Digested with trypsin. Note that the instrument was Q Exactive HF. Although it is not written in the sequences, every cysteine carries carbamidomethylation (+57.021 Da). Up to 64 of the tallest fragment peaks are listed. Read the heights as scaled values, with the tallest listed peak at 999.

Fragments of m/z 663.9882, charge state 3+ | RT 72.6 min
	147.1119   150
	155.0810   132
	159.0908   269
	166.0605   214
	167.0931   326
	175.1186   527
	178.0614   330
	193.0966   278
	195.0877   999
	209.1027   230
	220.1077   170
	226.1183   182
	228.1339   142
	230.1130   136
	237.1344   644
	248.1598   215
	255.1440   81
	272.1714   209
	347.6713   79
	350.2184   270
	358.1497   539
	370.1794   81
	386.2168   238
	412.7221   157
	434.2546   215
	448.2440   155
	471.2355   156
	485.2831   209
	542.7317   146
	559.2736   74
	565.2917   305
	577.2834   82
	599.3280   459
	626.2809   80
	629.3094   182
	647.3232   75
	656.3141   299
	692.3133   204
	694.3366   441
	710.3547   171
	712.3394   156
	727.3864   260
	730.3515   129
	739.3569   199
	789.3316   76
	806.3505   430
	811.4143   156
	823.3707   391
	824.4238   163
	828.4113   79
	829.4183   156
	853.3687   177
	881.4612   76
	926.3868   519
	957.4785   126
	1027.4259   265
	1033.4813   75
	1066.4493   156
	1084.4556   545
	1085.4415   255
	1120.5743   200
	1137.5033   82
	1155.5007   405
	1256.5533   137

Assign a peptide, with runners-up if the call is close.
#1 GYTVHATVQNLNDEAETK [high]

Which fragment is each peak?
  147.1119 y1
  248.1598 y2
  448.2440 y4
  577.2834 y5
  692.3133 y6
  806.3505 y7
  1033.4813 y9
  629.3094 b6
  730.3515 b7
  829.4183 b8
  957.4785 b9
  559.2736 y5-H2O
  789.3316 y7-NH3
  712.3394 b7-H2O
  811.4143 b8-H2O
  193.0966 a2
Probable second peptide in the scan: VHLSGEEGHFDTYDTSGPQNVNPR, 4+, precursor 664.81. Ions: y1 175.1186, b2 237.1344, y2 272.1714, b3 350.2184, y3 386.2168, y4 485.2831, y5 599.3280, y6 727.3864, y8 881.4612